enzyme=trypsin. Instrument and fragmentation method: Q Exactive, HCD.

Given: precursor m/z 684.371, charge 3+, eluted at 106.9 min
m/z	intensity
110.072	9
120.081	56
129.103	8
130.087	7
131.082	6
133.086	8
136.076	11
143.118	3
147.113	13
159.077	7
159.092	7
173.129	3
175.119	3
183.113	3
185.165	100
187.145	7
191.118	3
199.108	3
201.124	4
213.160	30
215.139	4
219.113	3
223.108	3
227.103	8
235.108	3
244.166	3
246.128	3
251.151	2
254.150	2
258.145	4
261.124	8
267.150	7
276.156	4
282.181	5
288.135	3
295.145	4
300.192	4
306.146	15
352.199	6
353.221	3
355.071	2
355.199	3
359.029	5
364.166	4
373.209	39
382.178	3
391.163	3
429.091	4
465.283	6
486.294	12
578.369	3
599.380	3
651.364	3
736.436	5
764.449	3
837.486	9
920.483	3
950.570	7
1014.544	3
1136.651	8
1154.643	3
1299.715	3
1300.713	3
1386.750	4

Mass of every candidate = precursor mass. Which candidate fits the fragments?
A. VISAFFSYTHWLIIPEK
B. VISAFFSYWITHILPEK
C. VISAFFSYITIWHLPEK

B
Per candidate, the matched b and y ions number 10 for A, 13 for B and 9 for C.

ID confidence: 0.99
Identified fragments:
y1 147.113
y2 276.156
y3 373.209
y4 486.294
y5 599.380
y6 736.436
y7 837.486
y8 950.570
y9 1136.651
y10 1299.715
y11 1386.750
b2 213.160
b3 300.192
y1-H2O 129.103
y1-NH3 130.087
y2-H2O 258.145
y3-H2O 355.199
b3-H2O 282.181
b4-H2O 353.221
a2 185.165
internal SA-CO 131.082
internal SA 159.077
internal IS-CO 173.129
internal IS-H2O 183.113
internal IT-CO 187.145
internal AF-CO 191.118
internal PE-CO 199.108
internal IS 201.124
internal IT 215.139
internal AF 219.113
internal PE 227.103
internal FS 235.108
internal HI 251.151
internal FF-CO 267.150
internal SAF-H2O 288.135
internal FF 295.145
internal SAF 306.146
internal ITH 352.199
internal FFS-H2O 364.166
internal FFS 382.178
internal ITHI 465.283
Imm-H 110.072
Imm-F 120.081
Imm-Y 136.076
Imm-W 159.092
y10 13C 1300.713